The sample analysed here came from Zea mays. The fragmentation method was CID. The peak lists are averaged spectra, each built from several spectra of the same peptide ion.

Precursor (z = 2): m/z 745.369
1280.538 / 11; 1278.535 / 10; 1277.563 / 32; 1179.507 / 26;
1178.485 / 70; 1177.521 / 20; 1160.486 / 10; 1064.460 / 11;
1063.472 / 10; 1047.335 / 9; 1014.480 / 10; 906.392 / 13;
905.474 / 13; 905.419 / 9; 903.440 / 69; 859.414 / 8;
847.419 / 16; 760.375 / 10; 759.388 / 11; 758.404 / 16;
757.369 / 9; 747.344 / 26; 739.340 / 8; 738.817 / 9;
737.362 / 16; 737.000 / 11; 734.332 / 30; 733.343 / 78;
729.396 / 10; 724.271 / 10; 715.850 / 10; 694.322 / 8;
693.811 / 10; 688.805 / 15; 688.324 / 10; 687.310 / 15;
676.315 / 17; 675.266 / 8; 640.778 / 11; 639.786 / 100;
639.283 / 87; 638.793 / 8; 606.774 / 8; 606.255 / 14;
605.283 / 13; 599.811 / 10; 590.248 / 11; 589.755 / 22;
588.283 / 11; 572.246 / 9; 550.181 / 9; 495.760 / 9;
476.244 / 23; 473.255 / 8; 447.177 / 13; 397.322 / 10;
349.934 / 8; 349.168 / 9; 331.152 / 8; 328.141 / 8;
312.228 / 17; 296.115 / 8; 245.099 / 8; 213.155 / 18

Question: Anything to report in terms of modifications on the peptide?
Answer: Yes. The peptide carries the following: deamidation on N4 and carbamidomethylation on C5.

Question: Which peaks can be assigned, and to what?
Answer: b2 (213.16), b3 (312.23), y3-NH3 (331.15), y5 (476.24), y12^2 (589.76), y12^2 isotope (590.25), y6 (605.28), y13^2 (639.28), y13^2 isotope (639.79), y7 (676.32), y14^2 (688.81), a7 (729.40), y8 (733.34), b7 (757.37), y10 (903.44), b10 (1014.48), y11 (1063.47), y11 isotope (1064.46), y12-H2O (1160.49), y12 (1178.49), y12 isotope (1179.51), y13 (1277.56)

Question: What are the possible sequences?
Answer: IVVN(deam)C(cam)GLGAEAGNSK
How sure: 0.99

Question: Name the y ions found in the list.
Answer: y5, y6, y7, y8, y10, y11, y12, y13 and y14.

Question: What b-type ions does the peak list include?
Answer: b2, b3, b7 and b10.

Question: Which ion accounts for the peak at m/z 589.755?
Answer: The m/z 589.755 peak is y12^2, meaning the last 12 residues (NCGLGAEAGNSK), charge 2+.